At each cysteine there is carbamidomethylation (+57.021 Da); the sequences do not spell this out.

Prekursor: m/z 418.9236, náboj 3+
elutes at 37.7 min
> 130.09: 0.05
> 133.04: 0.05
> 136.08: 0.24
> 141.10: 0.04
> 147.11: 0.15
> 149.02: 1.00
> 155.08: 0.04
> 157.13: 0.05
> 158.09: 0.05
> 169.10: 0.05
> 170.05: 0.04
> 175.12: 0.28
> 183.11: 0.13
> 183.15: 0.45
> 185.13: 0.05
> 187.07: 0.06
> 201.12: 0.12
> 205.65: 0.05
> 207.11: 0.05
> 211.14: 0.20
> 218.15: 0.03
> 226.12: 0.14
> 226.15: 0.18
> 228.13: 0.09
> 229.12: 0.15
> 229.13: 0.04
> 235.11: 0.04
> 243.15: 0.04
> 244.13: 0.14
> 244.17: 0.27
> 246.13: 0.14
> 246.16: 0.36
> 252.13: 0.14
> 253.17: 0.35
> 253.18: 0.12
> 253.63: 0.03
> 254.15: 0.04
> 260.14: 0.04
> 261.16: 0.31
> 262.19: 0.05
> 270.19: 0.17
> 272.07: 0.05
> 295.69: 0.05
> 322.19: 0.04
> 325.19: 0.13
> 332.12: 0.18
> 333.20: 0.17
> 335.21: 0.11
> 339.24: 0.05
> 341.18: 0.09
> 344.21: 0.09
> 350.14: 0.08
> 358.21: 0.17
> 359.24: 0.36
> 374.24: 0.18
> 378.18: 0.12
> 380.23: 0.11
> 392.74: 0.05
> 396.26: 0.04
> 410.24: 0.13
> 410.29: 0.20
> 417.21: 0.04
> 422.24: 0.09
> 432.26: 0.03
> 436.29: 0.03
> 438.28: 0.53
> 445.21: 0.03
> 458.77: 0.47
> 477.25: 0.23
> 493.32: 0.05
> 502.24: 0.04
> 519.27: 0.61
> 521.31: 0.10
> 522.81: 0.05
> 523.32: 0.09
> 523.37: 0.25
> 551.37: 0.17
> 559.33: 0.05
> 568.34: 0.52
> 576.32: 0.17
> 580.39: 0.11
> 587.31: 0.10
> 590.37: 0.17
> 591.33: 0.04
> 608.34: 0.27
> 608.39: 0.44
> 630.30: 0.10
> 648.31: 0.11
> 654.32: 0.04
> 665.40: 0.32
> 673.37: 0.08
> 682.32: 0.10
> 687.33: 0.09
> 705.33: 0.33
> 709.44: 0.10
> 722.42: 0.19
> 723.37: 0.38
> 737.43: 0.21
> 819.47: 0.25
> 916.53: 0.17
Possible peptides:
  PIKPPGPPINPK, almost certain
Modified residues: none | Elemental formula: C60H99N15O14 | Monoisotopic mass: 1253.7496 Da | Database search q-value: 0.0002 | From protein: Titin (Ttn, A2ASS6) | Position in protein: 19589-19600 | Residues the ladder does not order: P1-I2
Annotation:
- y1-NH3, 130.09
- y1, 147.11
- a2, 183.15
- b2, 211.14
- y2-H2O, 226.15
- y2, 244.17
- int PPG, 252.13
- b6²⁺, 295.69
- int PIN, 325.19
- y6²⁺, 333.20
- b7-H2O²⁺, 335.21
- b3, 339.24
- y3-NH3, 341.18
- b7²⁺, 344.21
- y3, 358.21
- int KPPG, 380.23
- b8²⁺, 392.74
- y8²⁺, 410.24
- int PPIN, 422.24
- b4, 436.29
- y9²⁺, 458.77
- y10²⁺, 522.81
- int PPGPPI, 559.33
- y5, 568.34
- int PGPPIN, 576.32
- b6, 590.37
- y6, 665.40
- y7, 722.42
- y8, 819.47
- y9, 916.53

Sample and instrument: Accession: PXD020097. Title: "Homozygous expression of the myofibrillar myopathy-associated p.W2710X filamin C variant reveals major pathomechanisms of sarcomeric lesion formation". Sample from Mus musculus. The study examines homozygous knock-in mice carrying the myofibrillar myopathy-associated filamin C p.W2711X truncation to uncover mechanisms of sarcomeric lesion formation. Type I and type II fibers were laser-microdissected from soleus muscle of homozygous and wild-type mice and compared by label-free spectral-counting proteomics. Sample details: material: soleus muscle fiber sarcoplasm, laser-microdissected; extract: tryptic digest. The proteins had been digested by trypsin. Instrument | Q Exactive.